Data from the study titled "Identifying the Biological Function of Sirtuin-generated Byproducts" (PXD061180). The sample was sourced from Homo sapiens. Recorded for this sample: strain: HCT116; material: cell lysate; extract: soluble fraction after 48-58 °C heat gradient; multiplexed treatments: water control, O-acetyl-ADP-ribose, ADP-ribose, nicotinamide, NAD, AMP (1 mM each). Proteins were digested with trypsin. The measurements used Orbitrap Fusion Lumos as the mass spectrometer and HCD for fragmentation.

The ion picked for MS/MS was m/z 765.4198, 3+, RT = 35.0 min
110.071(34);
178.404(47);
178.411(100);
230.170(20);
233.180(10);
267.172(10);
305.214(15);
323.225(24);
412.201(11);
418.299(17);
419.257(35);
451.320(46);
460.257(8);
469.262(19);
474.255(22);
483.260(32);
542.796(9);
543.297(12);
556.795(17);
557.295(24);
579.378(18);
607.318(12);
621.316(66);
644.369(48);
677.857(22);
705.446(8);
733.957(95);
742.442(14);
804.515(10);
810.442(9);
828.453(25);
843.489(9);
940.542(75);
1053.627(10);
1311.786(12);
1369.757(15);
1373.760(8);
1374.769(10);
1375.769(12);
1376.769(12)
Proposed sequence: [TMTpro]-NPQPSHFELPTYQK[TMTpro]
ID confidence: very strong
Could also be: none
Modified residues: a TMTpro tag on the N-terminus and a TMTpro tag on K14
Chemical formula: C93[13C]14H162N22[15N]4O29
Error: +1.0 ppm
Backbone bonds with an ion: 11 of 13
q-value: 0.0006
From protein: Nonsense-mediated mRNA decay factor SMG8 (SMG8, Q8ND04)
Species: Homo sapiens
Precursor neutral mass: 2293.238 Da
Residues the ladder does not order: P2-Q3, P4-S5
Explained peaks:
110.071 → H immonium
305.214 → cleaved tag
419.257 → b_1
451.320 → y_1
474.255 → b_6-H2O²⁺
483.260 → b_6²⁺
556.795 → b_7²⁺
557.295 → b_7²⁺ 13C
579.378 → y_2
621.316 → b_8²⁺
644.369 → b_3
677.857 → b_9²⁺
742.442 → y_3
810.442 → b_5-H2O
828.453 → b_5
843.489 → y_4
940.542 → y_5
1053.627 → y_6